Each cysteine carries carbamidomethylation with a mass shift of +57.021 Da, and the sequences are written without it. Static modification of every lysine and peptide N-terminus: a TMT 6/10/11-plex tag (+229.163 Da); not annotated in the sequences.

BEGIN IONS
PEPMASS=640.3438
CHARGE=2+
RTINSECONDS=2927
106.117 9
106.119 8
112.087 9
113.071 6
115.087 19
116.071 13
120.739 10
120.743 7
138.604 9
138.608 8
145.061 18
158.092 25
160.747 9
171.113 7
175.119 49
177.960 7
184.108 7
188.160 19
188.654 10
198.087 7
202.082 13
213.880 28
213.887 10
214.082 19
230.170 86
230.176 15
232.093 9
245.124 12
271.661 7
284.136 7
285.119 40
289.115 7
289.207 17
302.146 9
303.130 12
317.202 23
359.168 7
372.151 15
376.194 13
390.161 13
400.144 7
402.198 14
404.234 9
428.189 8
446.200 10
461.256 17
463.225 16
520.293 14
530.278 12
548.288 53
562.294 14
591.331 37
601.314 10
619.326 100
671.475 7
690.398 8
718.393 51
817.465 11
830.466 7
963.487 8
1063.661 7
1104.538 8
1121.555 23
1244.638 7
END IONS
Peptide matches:
* SSGSAVVSGGSR (0.99)
Modifications: only the fixed ones; Formula: C48[13C]4H91N16[15N]O20; Calculated monoisotopic mass: 1278.6731 Da; Precursor mass error: -0.0 ppm; Explained intensity: 66%; Cleavages seen: 9 of 11; Protein: Keratin, type II cytoskeletal 2 epidermal (KRT2, P35908); Observed mass: 1278.673 Da; Order not fixed by the main ion series: G9-S11
Fragment assignments: 112.087: imm. R-NH3, 145.061: int(SG), 158.092: y1-NH3, 171.113: int(AV), 175.119: y1, 202.082: int(SGG), 214.082: int(SGS-H2O), 230.170: tag ion, 232.093: int(SGS), 245.124: y2-NH3, 289.115: int(SGGS), 289.207: a1, 302.146: y3-NH3, 303.130: int(SGSA), 317.202: b1, 359.168: y4-NH3, 376.194: y4, 404.234: b2, 446.200: y5-NH3, 461.256: b3, 463.225: y5, 520.293: a4, 530.278: b4-H2O, 548.288: b4, 562.294: y6, 591.331: a5, 601.314: b5-H2O, 619.326: b5, 690.398: a6, 718.393: b6, 817.465: b7, 963.487: y11

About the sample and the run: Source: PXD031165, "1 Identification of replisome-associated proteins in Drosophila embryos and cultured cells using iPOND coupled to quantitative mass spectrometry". The sample was obtained from Drosophila melanogaster. Conditions of this sample: material: whole embryos; time: 3-5 h after egg laying (post-MZT); extract: iPOND streptavidin pull-down of EdU-labelled nascent chromatin; multiplexed conditions: EdU pulse and thymidine chase replicates. Digestion protease: trypsin. These are HCD spectra.